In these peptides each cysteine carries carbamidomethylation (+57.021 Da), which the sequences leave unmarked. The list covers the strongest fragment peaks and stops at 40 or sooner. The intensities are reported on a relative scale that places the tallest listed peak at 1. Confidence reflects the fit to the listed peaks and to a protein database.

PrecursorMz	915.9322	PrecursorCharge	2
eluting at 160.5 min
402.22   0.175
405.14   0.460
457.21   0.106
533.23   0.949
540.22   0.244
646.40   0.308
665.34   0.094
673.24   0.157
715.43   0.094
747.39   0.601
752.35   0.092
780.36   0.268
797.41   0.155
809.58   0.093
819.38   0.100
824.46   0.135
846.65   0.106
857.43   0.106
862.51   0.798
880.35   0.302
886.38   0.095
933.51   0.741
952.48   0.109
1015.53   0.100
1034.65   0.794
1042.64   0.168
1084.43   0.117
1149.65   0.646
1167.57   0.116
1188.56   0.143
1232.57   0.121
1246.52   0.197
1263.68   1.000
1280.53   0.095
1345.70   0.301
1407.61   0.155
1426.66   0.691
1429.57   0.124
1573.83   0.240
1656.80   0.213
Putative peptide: WAFYNDTADTIMQVR 99%
Modifications: none; Calculated monoisotopic mass: 1829.8407 Da; Matched intensity: 82%; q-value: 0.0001; Observed mass: 1829.850 Da; Stretches of unproven order: W1-A2, Q13-V14
Interpreted peaks:
402.22  y(3)
533.23  y(4)
646.40  y(5)
747.39  y(6)
862.51  y(7)
933.51  y(8)
1034.65  y(9)
1149.65  y(10)
1263.68  y(11)
1426.66  y(12)
1573.83  y(13)
405.14  b(3)
797.41  b(6)
1084.43  b(9)
1429.57  b(12)
1656.80  b(14)
1246.52  y(11)-NH3
665.34  b(5)-NH3
780.36  b(6)-NH3
880.35  b(7)-H2O
952.48  b(8)-NH3
1167.57  b(10)-H2O
1280.53  b(11)-H2O
540.22  a(4)

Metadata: Source organism: Leishmania donovani. Conditions of this sample: strain: HU3; material: promastigote cells; time: mid-logarithmic growth phase; medium: RPMI with 10% fetal bovine serum and hemin. Cleaved with trypsin. Note that the instrument was LTQ Orbitrap Velos. Expect fragment mass errors of up to 0.5 m/z.